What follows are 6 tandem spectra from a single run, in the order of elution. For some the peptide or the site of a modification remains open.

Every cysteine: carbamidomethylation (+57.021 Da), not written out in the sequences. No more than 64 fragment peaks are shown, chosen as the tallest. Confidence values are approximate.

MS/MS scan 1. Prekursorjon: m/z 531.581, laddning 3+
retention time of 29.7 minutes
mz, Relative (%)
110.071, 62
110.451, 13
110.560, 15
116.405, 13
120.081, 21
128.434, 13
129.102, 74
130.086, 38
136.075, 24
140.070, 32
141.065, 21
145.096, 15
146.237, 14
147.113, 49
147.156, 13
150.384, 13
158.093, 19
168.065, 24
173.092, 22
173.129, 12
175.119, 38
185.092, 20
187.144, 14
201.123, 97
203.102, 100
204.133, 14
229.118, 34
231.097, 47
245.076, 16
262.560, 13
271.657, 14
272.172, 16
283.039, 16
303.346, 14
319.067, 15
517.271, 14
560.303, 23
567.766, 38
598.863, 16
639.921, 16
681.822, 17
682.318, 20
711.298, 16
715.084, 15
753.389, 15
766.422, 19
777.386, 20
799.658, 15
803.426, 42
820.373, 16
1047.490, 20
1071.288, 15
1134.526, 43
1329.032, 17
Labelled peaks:
mz,ion
147.113,y1 +K
560.303,y5
803.426,y7 +DK
1047.490,y9 +DE
1134.526,y10 +S
567.766,y10^2+
681.822,y12^2+ +DL
231.097,b2 +TE
129.102,y1-H2O
130.086,y1-NH3
201.123,y2-NH3
203.102,a2
682.318,y12^2+ 13C
Putative IDs: {"TEDLSDEDKLDNAK": "fairly confident"}
Theoretical neutral mass: 1591.7213 Da | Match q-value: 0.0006 | Neutral mass: 1591.721 Da

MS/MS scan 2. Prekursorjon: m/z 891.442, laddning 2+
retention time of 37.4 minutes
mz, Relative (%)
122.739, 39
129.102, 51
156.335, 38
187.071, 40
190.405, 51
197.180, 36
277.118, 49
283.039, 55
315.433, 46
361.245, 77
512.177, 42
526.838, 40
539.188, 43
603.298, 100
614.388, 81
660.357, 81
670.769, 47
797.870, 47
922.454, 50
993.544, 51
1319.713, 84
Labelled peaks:
mz,ion
361.245,y3 +TLK
614.388,y6 +PGV
993.544,y9 +HNQ
1319.713,y12 +PTQ
660.357,y12^2+
277.118,b2 +FE
129.102,y1-H2O
Putative IDs: {"FEGEPTQHNQPGVTLK": "fairly confident"}
Theoretical neutral mass: 1780.8744 Da | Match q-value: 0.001 | Neutral mass: 1780.869 Da

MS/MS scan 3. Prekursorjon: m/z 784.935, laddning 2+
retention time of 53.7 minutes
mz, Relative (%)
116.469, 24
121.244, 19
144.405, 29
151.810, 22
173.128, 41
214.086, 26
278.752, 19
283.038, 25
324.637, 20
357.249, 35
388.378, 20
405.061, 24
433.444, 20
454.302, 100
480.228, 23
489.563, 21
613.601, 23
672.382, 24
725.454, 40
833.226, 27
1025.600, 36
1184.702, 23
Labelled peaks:
mz,ion
357.249,y3 +PLK
454.302,y4 +P
725.454,y7 +VTA
1025.600,y10 +TQA
173.128,a2
Putative IDs: {"SIGGTQTQAVTAPPLK": "fairly confident"}
Theoretical neutral mass: 1567.8570 Da | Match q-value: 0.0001 | Neutral mass: 1567.855 Da

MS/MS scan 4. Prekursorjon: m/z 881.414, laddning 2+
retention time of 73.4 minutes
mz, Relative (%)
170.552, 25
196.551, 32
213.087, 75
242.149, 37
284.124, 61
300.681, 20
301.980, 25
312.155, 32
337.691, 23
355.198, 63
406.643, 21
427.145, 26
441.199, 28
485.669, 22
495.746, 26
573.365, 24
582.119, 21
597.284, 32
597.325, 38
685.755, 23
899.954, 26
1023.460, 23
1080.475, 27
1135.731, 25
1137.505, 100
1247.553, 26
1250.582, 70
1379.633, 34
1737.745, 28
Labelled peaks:
mz,ion
597.284,y5
1023.460,y9
1080.475,y10 +G
1137.505,y11 +G
1250.582,y12 +I
1379.633,y13 +E
284.124,b3 +APD
312.155,PDV internal
441.199,PDVE internal
Putative IDs: {"APDVEIGGPDVDTEGYK": "fairly confident"}
Theoretical neutral mass: 1760.8105 Da | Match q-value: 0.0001 | Neutral mass: 1760.813 Da

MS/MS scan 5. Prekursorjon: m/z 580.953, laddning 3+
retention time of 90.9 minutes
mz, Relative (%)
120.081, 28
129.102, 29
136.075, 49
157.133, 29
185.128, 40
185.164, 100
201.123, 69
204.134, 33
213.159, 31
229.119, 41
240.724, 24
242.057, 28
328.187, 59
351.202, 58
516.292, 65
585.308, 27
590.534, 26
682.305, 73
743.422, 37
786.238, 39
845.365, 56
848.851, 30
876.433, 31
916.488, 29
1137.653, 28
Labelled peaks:
mz,ion
204.134,y2 +GK
351.202,y3 +F
682.305,y6 +SED
845.365,y7 +Y
213.159,b2 +LV
328.187,b3 +D
129.102,y1-H2O
185.164,a2
157.133,LA-CO internal
185.128,LA internal
201.123,DL-CO internal
229.119,DL internal
120.081,imm F
136.075,imm Y
Putative IDs: {"LVDLAAGQQYSEDFGK": "fairly confident"}
Theoretical neutral mass: 1739.8366 Da | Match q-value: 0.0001 | Neutral mass: 1739.837 Da

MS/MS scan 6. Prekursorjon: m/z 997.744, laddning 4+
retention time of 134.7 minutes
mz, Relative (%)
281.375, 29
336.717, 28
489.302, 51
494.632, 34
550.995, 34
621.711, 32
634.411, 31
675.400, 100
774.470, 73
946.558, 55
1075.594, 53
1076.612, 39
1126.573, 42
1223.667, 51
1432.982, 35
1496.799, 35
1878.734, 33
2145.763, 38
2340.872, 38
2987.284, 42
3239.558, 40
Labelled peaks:
mz,ion
489.302,y5
675.400,y7 +SV
774.470,y8 +V
946.558,y10 +TA
1075.594,y11 +E
Putative IDs: {"LANSLSLENPHIEGTHDSTISMSTETFETAVSVATVAK": "tentative"}
Neutral mass: 3986.947 Da

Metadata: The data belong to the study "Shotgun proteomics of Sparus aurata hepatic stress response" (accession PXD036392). Material from Sparus aurata was analysed. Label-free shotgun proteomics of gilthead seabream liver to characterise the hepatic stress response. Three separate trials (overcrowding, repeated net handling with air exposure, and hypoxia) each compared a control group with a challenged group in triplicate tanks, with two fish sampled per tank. The sample: material: liver; trial: overcrowding; time: 54 days. Protease used: trypsin. The spectra were recorded on Q Exactive.